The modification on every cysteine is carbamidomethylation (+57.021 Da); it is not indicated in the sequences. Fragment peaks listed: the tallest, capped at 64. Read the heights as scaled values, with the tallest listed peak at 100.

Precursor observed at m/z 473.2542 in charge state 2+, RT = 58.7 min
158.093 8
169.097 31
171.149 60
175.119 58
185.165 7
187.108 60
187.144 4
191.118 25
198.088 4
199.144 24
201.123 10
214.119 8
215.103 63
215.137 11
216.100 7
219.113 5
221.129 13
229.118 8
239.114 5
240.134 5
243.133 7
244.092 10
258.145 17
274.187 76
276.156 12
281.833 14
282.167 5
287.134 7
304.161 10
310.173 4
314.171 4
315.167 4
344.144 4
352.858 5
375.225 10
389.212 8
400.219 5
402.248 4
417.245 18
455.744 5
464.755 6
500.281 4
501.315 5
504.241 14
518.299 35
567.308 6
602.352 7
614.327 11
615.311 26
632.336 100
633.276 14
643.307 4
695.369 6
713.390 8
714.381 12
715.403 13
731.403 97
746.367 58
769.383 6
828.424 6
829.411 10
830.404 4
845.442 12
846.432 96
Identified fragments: 158.093 (y1-NH3+), 175.119 (y1+), 187.108 (a2+), 198.088 (internal NT-H2O), 214.119 (internal VN), 215.103 (b2+), 216.100 (internal NT), 243.133 (internal LE), 287.134 (y2-NH3+), 304.161 (y2+), 314.171 (b3+), 315.167 (internal VNT), 400.219 (y3-NH3+), 417.245 (y3+), 500.281 (y4-H2O+), 614.327 (y5-H2O+), 615.311 (y5-NH3+), 632.336 (y5+), 713.390 (y6-H2O+), 714.381 (y6-NH3+), 731.403 (y6+), 828.424 (y7-H2O+), 829.411 (y7-NH3+), 846.432 (y7+)
Peptide call: VDVNTLER (0.99)
Modified residues: none
Elemental formula: C39H68N12O15
Calculated monoisotopic mass: 944.4927 Da
Explained intensity: 53%
Protein: Bifunctional enzyme CysN/CysC (cysNC, O50274)
Organism: Pseudomonas aeruginosa
Stretches of unproven order: N4-T5

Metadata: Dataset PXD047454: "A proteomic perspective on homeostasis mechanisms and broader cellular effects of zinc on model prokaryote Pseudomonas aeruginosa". Origin (species): Pseudomonas aeruginosa PAO1. Recorded for this sample: material: cells; medium: M9 minimal medium; time: 16 h (mid-log phase). The proteins had been digested by trypsin. Recorded on Q Exactive.